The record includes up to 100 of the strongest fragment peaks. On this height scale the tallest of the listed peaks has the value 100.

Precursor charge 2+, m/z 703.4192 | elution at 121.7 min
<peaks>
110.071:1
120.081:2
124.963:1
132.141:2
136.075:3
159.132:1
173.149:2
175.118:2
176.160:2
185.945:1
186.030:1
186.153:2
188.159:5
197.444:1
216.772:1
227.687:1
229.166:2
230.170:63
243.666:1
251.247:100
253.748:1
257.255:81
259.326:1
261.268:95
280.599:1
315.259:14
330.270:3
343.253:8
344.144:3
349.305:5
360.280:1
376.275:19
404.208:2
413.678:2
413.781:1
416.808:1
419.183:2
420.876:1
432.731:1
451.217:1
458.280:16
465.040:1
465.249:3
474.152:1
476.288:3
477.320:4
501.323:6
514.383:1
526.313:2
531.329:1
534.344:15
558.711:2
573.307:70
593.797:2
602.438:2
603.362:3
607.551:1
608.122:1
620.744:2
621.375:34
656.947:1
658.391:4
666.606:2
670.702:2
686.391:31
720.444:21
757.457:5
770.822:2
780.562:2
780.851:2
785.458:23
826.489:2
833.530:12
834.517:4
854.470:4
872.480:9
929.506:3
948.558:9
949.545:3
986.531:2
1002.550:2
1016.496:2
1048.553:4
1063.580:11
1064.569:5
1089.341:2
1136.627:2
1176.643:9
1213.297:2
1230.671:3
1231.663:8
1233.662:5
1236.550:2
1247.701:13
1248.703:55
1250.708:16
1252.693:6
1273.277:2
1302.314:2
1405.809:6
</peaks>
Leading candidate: (tmt)-IDDIVSGTK(tmt)
Certainty: 99%
Calculated monoisotopic mass: 1404.8230 Da; Error: +0.6 ppm; Bonds covered: 8 of 8; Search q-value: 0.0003; Protein match: T-complex protein 1 subunit gamma (MGAL_10B045518, A0A8B6E7D7); Residues: 509-517; Species: Mytilus galloprovincialis; Precursor neutral mass: 1404.824 Da; Order not shown by the fragments: none
Annotated peaks:
- 376.275: y1 +K(tmt)
- 477.320: y2 +T
- 534.344: y3 +G
- 621.375: y4 +S
- 720.444: y5 +V
- 833.530: y6 +I
- 948.558: y7 +D
- 1063.580: y8 +D
- 343.253: b1 +(tmt)-I
- 458.280: b2 +D
- 573.307: b3 +D
- 686.391: b4 +I
- 785.458: b5 +V
- 929.506: b7 +SG
- 603.362: y4-H2O
- 315.259: a1
- 658.391: a4
- 344.144: DDI internal
- 230.170: cleaved tag

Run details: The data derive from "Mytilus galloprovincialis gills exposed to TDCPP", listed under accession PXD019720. The specimen is from Mytilus galloprovincialis. The sample: run type: fraction series; material: gills; mixed conditions: control, solvent control (acetone) and TDCPP 10 µg/L at 7 and 28 days; extract: high pH reversed-phase peptide fraction; fraction: fraction 4. Digestion protease: trypsin. What were the spectra measured on? LTQ Orbitrap Elite.